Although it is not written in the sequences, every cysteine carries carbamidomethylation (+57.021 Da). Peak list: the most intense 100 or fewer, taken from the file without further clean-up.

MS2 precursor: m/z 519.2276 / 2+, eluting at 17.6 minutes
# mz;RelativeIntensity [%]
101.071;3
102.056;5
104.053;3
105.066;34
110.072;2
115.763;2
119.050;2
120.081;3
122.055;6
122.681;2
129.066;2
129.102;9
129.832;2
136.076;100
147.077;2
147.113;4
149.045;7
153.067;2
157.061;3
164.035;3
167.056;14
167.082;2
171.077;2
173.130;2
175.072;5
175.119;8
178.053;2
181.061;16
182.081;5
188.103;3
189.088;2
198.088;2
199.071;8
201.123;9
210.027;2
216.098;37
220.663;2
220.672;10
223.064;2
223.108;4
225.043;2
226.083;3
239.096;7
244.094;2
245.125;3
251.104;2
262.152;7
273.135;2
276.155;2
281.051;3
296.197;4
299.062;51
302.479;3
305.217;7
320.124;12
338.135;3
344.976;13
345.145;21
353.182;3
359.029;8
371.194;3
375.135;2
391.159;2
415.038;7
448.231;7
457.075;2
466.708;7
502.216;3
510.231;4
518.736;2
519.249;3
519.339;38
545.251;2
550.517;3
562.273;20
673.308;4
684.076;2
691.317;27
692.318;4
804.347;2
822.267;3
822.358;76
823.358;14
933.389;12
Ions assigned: 175.12: y1 | 262.15: y2 | 448.23: y3 | 562.27: y4 | 691.32: y5 | 822.36: y6 | 216.10: b2 | 245.13: y2-17 | 545.25: y4-17 | 673.31: y5-18 | 804.35: y6-18 | 933.39: y7-17 | 466.71: y7-18^2+ | 198.09: b2-18 | 199.07: b2-17 | 188.10: a2 | 375.14: internal MEN | 101.07: immonium Q | 102.06: immonium E | 104.05: immonium M | 692.32: y5 isotope | 823.36: y6 isotope
Top hit: SQMENWSR
Confidence: high, 99%
Modified residues: none | Formula: C42H64N14O15S | Calculated monoisotopic mass: 1036.4396 Da | Share of listed intensity explained: 35% | Cleavages seen: 6 of 7 | Peptide ends: one end was not made by the enzyme | Order not fixed by the main ion series: S1-Q2

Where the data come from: Organism: Homo sapiens. Experimental condition: material: skin epidermis. The protein sample was treated with trypsin for digestion. Acquired on Q Exactive with HCD.